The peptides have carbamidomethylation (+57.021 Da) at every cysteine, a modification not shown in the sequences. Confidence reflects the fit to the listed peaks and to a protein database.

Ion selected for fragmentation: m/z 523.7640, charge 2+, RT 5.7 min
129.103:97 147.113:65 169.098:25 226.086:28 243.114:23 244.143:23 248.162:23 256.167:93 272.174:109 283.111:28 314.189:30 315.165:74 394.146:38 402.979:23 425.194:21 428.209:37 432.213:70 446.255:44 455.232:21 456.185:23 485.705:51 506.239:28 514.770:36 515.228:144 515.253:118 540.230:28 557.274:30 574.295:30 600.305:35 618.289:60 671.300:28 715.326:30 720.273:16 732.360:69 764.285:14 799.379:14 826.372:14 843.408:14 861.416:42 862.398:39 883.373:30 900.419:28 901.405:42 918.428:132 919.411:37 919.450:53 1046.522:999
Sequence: KGEGTQNQGK - leaning; else KGEGGQNQTK - doubtful
The evidence is split between these peptides.
Marked peaks under the best match:
129.103	y1-H2O
147.113	y1
169.098	b2-NH3
315.165	b3
455.232	b5-H2O
515.253	parent-NH3++
557.274	y5-NH3
574.295	y5
715.326	b7
732.360	y7
826.372	b8-NH3
843.408	b8
861.416	y8
900.419	b9
901.405	y9-NH3
918.428	y9
1046.522	parent

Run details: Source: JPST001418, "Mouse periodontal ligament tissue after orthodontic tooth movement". Sample from Mus musculus. The study profiles the extracellular matrix proteome of mouse molar periodontal ligament and how it changes under mechanical loading. Orthodontic tooth movement was induced with a coil spring for 14 days, the contralateral molar served as control, and the mesial (compression) and distal (tension) sides of the ligament were laser-microdissected and analysed separately. Proteins were proteolysed with trypsin. The instrument was TripleTOF 5600.